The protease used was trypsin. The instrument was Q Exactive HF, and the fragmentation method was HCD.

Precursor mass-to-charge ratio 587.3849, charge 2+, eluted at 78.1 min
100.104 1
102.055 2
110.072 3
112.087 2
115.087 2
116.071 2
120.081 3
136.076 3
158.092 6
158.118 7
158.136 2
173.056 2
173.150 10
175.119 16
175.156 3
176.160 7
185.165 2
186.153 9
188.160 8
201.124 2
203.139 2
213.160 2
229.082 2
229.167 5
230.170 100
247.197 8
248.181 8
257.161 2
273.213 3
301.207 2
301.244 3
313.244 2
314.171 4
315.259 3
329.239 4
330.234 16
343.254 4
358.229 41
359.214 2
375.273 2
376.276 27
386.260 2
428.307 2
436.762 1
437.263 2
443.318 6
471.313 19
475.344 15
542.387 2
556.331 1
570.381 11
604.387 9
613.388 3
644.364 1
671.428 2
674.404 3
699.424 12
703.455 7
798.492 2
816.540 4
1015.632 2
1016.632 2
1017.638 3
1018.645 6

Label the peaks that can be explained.
376.276 is y1+, 475.344 is y2+, 604.387 is y3+, 703.455 is y4+, 816.540 is y5+, 358.229 is b2+, 471.313 is b3+, 570.381 is b4+, 699.424 is b5+, 798.492 is b6+, 330.234 is a2+, 443.318 is a3+, 542.387 is a4+, 671.428 is a5+, 102.055 is immonium E, 230.170 is cleaved tag

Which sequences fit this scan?
(tmt)-GALVEVK(tmt) 98%

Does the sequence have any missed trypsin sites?
No site was missed.